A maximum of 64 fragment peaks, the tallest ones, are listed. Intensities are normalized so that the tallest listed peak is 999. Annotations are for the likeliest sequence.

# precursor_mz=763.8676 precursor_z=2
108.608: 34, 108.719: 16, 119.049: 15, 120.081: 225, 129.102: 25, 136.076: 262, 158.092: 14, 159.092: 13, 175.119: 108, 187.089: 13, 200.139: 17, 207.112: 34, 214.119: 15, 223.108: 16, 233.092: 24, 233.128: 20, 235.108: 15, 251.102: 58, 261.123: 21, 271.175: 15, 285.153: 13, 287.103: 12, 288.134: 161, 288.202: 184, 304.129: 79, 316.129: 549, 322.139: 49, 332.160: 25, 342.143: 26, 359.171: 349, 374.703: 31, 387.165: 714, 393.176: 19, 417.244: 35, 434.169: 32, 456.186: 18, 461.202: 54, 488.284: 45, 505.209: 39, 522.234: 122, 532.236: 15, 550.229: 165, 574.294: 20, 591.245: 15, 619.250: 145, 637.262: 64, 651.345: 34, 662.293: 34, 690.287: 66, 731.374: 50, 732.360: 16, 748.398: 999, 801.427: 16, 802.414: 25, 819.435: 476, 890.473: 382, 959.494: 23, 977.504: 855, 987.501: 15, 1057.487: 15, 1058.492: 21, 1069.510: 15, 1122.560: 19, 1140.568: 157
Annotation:
175.119 y1
288.202 y2
417.244 y3
488.284 y4
651.345 y5
748.398 y6
819.435 y7
890.473 y8
977.504 y9
1140.568 y10
316.129 b3
387.165 b4
550.229 b5
637.262 b6
158.092 y1-NH3
271.175 y2-NH3
731.374 y6-NH3
801.427 y7-H2O
802.414 y7-NH3
959.494 y9-H2O
1122.560 y10-H2O
619.250 b6-H2O
690.287 b7-H2O
288.134 a3
359.171 a4
522.234 a5
207.112 internal AY-CO
223.108 internal YS-CO
233.092 internal YS-H2O
233.128 internal PY-CO
235.108 internal AY
251.102 internal YS
261.123 internal PY
304.129 internal AYS-H2O
322.139 internal AYS
332.160 internal APY
393.176 internal AYSA
461.202 internal PYAE
120.081 immonium F
136.076 immonium Y
Matches:
1. [Gln->pyro-Glu]-QGFAYSAAPYAEIR | 99%
Modified residues: cyclisation to pyroglutamate on the N-terminus; Chemical formula: C71H99N17O21; Monoisotopic mass: 1525.7201 Da; Protein match: RagB/SusD domain protein (PBR_1733, D8DW12); Location: 463-476; Measured neutral mass: 1525.721 Da

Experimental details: The sample was sourced from Segatella baroniae B14. Conditions of this sample: strain: B14; material: cells; medium: M2-B. Proteins were cut into peptides with trypsin. The fragmentation method was HCD, and the measurements were made on Q Exactive HF.